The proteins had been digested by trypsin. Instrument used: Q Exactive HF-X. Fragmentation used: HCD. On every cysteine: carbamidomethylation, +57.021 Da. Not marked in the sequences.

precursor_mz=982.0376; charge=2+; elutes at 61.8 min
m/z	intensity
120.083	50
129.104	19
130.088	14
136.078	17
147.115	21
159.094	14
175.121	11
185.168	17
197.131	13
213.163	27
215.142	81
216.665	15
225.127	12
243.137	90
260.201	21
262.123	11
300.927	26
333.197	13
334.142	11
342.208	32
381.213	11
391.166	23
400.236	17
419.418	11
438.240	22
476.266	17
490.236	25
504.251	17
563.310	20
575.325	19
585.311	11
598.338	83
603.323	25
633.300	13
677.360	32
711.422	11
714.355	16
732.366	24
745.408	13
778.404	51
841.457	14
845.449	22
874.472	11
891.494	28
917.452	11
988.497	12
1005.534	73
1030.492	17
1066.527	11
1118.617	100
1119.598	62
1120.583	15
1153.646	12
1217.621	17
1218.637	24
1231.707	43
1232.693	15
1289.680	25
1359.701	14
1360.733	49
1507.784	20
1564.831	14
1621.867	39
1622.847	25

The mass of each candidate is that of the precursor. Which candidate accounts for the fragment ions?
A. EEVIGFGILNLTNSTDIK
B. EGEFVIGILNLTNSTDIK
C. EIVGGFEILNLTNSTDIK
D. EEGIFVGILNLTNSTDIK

C
Matches (b and y ions) = 11 for A, 11 for B, 15 for C and 11 for D.

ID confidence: 99%
Ion assignments: {"120.083": "imm F", "129.104": "y1-18", "130.088": "y1-17", "147.115": "y1", "215.142": "a2", "225.127": "b2-18", "243.137": "b2", "260.201": "y2", "262.123": "int GGF", "334.142": "int GFE", "342.208": "b3", "381.213": "b4-18", "391.166": "int GGFE", "438.240": "b5-18", "563.310": "y5", "575.325": "a6", "585.311": "b6-18", "603.323": "b6", "677.360": "y6", "714.355": "b7-18", "732.366": "b7", "745.408": "y13-18^2", "778.404": "y7", "845.449": "b8", "874.472": "y8-17", "891.494": "y8", "988.497": "y9-17", "1005.534": "y9", "1118.617": "y10", "1231.707": "y11", "1564.831": "y14", "1621.867": "y15"}
Further peaks fit a co-eluting peptide: VLELM[+15.9949]AAVDEYIPTPQR, charge 2, m/z 981.03; its peaks: y1 175.121, b2 213.163, y3 400.236, y5 598.338, y6 711.422, y12 1359.701